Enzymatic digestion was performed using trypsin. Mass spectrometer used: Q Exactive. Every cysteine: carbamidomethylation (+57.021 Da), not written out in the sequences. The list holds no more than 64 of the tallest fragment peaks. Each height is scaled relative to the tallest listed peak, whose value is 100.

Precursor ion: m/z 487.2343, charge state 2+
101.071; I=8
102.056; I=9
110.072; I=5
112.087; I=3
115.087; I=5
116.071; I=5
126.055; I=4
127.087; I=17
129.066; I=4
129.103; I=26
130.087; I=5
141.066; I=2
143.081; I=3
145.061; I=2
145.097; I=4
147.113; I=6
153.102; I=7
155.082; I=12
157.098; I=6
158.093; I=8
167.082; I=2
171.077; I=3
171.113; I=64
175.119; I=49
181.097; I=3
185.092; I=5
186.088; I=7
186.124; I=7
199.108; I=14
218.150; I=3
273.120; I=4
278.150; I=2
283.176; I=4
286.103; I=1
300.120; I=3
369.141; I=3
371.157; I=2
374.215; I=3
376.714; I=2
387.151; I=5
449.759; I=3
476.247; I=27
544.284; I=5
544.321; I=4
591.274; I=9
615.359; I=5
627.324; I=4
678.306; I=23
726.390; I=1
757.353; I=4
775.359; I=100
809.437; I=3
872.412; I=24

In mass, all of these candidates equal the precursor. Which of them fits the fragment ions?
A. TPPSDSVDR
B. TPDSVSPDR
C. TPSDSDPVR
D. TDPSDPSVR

(A)
Number of matched b and y ions: 7 for A, 4 for B, 4 for C and 2 for D.

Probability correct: 99%
Fragment matches:
m/z 112.087: immonium R-NH3
m/z 157.098: internal PS-CO
m/z 158.093: y1-NH3
m/z 167.082: internal PS-H2O
m/z 171.113: a2
m/z 175.119: y1
m/z 181.097: b2-H2O
m/z 185.092: internal PS
m/z 199.108: b2
m/z 273.120: y2-NH3
m/z 278.150: b3-H2O
m/z 300.120: internal PSD
m/z 387.151: internal PSDS
m/z 476.247: y4
m/z 591.274: y5
m/z 678.306: y6
m/z 757.353: y7-H2O
m/z 775.359: y7
m/z 872.412: y8